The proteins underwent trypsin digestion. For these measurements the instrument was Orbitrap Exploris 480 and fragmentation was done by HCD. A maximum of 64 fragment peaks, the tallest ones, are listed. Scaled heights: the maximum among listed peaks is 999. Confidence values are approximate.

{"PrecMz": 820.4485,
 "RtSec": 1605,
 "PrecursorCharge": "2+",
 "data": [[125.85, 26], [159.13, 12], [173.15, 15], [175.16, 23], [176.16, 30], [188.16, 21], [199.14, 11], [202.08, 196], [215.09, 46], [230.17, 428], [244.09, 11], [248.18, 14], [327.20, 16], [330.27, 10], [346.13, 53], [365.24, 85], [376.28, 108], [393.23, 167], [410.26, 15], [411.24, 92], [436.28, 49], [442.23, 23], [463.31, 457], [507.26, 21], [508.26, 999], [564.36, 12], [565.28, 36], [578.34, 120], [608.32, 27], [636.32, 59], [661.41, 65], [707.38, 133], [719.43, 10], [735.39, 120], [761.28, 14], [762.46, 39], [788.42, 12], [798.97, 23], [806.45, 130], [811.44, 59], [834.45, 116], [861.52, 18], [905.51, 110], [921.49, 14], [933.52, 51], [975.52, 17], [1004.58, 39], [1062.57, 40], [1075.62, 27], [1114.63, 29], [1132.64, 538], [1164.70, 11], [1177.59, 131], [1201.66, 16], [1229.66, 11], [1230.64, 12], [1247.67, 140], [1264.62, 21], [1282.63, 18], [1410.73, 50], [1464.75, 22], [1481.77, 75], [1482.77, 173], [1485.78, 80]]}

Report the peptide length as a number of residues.
It has 11 residues.

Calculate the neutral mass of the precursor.
Using (m/z − 1.00728) × 2, the mass is 1638.882 Da.

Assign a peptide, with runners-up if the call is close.
[TMT6plex]-YN[Deamidated]GAVVVEDSK[TMT6plex]
Match probability: 99%
Alternatives: -

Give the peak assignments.
508.26: b2, 1132.64: y9, 463.31: y2, 230.17: cleaved tag, 393.23: b1, 1247.67: y10, 707.38: y4, 1177.59: b9, 806.45: y5, 578.34: y3, 735.39: b5, 834.45: b6, 905.51: y6, 376.28: y1, 365.24: a1, 636.32: b4, 811.44: precursor-H2O(2+), 933.52: b7, 1062.57: b8, 1004.58: y7, 565.28: b3, 1114.63: y9-H2O, 608.32: a4, 1075.62: y8, 1264.62: b10, 327.20: int. GAVV, 1230.64: y10-NH3, 244.09: int. N[Deamidated]GA, 199.14: int. VV, 1229.66: y10-H2O

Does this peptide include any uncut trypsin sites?
None present.

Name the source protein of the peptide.
Alpha-glucosidase (AOB46_05585, A0A0N0IXJ7, Chryseobacterium indologenes), residues 47 to 57; the same sequence is also encoded elsewhere (other genes: 1).